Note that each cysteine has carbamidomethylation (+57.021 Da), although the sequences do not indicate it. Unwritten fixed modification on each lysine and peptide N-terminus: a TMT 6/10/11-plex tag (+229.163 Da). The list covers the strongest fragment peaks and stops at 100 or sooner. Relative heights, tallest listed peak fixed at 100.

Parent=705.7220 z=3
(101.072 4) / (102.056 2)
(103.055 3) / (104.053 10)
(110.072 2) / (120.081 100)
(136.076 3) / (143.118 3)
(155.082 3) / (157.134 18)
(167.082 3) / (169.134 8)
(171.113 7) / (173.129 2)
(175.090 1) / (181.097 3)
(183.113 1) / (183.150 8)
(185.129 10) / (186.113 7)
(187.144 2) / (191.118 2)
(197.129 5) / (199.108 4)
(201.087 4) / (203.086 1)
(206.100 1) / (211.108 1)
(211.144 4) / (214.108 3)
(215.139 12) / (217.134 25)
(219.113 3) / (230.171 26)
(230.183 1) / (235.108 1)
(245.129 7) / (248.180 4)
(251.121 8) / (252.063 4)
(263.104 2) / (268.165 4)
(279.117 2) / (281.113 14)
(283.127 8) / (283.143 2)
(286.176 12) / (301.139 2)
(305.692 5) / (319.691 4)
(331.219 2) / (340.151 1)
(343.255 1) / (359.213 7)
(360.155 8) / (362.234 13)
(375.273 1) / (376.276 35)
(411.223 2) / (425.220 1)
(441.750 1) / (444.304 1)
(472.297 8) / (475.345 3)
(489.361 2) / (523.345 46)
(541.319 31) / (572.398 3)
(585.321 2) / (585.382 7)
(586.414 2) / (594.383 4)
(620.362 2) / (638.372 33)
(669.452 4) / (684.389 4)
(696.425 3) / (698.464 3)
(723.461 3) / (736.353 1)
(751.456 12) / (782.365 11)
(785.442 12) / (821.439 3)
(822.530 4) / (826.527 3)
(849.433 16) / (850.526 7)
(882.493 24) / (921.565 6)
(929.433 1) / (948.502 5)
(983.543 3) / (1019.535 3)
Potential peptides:
* EIS(ph)PLVAITPFDFK 0.99
Modifications: phosphorylation on S3; Calculated mass: 2114.1470 Da; Precursor mass error: -1.4 ppm; Explained intensity: 74%; Bonds covered: 12 of 13; Observed mass: 2114.144 Da; Stretches of unproven order: S3-P4
Peaks accounted for: E immonium (102.056), F immonium (120.081), internal VA-CO (143.118), internal AI-CO (157.134), internal VA (171.113), internal TP-H2O (181.097), internal PL-CO (183.150), internal AI (185.129), internal IT-CO (187.144), internal IT-H2O (197.129), internal TP (199.108), internal PL (211.144), internal IT (215.139), internal PF-CO (217.134), whole tag (230.171), internal FD-CO (235.108), internal PF (245.129), internal FD (263.104), internal AIT-H2O (268.165), internal AIT (286.176), y3++ (319.691), a1+ (331.219), b1+ (359.213), internal PFD (360.155), y1+ (376.276), y5++ (441.750), a2+ (444.304), b2+ (472.297), y2+ (523.345), b3-H3PO4+ (541.319), y3-H2O+ (620.362), y3+ (638.372), b4+ (736.353), b5-H3PO4+ (751.456), y4+ (785.442), a5+ (821.439), b5+ (849.433), b6-H3PO4+ (850.526), y5+ (882.493), b7-H3PO4+ (921.565), b6+ (948.502), y6+ (983.543), b7+ (1019.535)

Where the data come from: Species of origin: Homo sapiens. The sample: strain: MCF-7; material: cells; mixed conditions: estrogen; estrogen plus rapamycin. The measurements were made on Q Exactive.